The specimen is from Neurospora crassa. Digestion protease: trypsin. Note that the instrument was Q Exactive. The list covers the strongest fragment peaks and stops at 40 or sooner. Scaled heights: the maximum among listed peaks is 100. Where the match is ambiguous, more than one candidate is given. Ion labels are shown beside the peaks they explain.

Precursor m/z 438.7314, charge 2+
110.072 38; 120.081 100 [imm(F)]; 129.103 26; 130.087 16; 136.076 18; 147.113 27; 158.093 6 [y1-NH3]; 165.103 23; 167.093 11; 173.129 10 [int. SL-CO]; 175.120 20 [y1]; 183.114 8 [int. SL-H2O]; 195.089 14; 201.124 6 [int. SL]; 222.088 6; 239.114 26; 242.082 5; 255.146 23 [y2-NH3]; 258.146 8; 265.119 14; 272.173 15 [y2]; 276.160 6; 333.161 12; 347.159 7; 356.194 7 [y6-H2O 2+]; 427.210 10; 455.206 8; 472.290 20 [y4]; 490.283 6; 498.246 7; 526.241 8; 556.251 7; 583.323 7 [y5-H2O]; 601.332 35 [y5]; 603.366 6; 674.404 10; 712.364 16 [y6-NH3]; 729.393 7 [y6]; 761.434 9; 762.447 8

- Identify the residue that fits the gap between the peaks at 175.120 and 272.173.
  The gap equals 97.053 and corresponds to proline (P), which has a residue mass of 97.053.

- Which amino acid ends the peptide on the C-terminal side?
  Arginine (R)

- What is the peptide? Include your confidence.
  FQESLPR 99%

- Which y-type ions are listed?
  y1, y2, y4, y5 and y6.

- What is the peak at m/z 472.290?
  The ion at m/z 472.290 is y4, corresponding to the last 4 residues (SLPR), charge 1+.